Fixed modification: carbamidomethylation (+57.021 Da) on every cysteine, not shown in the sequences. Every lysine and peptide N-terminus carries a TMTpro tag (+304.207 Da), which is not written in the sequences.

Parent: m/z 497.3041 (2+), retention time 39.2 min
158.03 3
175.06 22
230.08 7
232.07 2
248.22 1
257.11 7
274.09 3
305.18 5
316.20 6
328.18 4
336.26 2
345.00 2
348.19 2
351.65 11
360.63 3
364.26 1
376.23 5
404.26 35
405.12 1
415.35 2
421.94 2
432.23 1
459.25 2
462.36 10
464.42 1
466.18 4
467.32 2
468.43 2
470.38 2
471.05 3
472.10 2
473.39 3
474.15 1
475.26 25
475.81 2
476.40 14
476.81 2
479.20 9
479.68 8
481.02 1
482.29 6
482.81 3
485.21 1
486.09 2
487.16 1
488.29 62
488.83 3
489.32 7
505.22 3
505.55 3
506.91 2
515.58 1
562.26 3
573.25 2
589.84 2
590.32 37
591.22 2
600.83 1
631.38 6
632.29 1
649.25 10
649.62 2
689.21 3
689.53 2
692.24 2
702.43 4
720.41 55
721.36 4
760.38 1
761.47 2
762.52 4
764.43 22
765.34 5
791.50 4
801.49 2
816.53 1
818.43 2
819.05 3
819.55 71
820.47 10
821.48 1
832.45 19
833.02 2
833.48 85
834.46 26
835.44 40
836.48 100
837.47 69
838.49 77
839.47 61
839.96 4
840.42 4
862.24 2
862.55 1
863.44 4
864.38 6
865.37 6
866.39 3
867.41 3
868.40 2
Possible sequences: {"VTGSAVR": "98%"}
Mods: only the fixed ones
Molecular formula: C36[13C]7H77N11[15N]2O13
Monoisotopic mass: 992.5939 Da
Precursor mass error: -0.3 ppm
Intensity explained: 32%
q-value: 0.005
Source protein: Phenazine biosynthesis protein PhzF like (KY5_2291, A0A291Q6G4)
Position in protein: 285-291
Neutral mass: 992.594 Da
Order not shown by the fragments: none
What each peak is: 175.06 y1 +R, 274.09 y2 +V, 590.32 y6, 404.26 b1 +V, 505.22 b2 +T, 562.26 b3 +G, 649.25 b4 +S, 720.41 b5 +A, 819.55 b6 +V, 257.11 y2-17, 328.18 y3-17, 631.38 b4-18, 702.43 b5-18, 376.23 a1, 791.50 a6, 488.29 precursor-18(2+), 405.12 b1 M+1, 591.22 y6 M+1, 632.29 b4-18 M+1, 721.36 b5 M+1, 820.47 b6 M+1

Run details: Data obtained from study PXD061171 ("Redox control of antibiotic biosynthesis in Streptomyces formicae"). The sample comes from Streptomyces formicae. Experimental condition: material: whole-cell biomass; medium: SFM agar; time: 5 days growth. Peptides were generated by digestion with trypsin. MS instrument: Orbitrap Eclipse | fragmentation: CID. MS2 resolution: low (0.5 m/z tolerance).